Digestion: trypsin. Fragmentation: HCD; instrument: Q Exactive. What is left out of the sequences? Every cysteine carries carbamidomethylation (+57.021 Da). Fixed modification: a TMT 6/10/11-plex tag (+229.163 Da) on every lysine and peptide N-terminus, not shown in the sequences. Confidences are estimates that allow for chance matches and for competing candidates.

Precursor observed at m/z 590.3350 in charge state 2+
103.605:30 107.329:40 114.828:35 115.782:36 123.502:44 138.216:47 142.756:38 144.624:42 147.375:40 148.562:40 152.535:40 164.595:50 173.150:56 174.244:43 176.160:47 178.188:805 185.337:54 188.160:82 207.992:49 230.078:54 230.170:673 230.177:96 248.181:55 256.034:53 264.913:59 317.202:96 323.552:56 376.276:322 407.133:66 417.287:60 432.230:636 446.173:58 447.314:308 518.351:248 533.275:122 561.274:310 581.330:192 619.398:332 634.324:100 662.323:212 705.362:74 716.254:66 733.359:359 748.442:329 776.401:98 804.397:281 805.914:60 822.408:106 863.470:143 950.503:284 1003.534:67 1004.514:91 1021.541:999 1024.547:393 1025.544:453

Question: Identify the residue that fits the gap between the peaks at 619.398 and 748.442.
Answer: The residue mass of glutamate (E) is 129.043, which matches the gap of 129.044.

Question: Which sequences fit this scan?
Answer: SDETAAK [99%]

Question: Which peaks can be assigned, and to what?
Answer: {"intact tag": 230.170, "b1": 317.202, "y1": 376.276, "b2": 432.230, "y2": 447.314, "y3": 518.351, "a3": 533.275, "b3": 561.274, "p-18^2+": 581.330, "y4": 619.398, "a4": 634.324, "b4": 662.323, "a5": 705.362, "b5": 733.359, "y5": 748.442, "a6": 776.401, "b6": 804.397, "y6": 863.470}

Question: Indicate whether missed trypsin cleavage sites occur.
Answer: The peptide contains none.

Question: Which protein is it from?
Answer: Heat shock protein beta-1 (HSPB1, P04792), residues 199 to 205.

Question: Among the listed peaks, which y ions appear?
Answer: y1, y2, y3, y4, y5 and y6.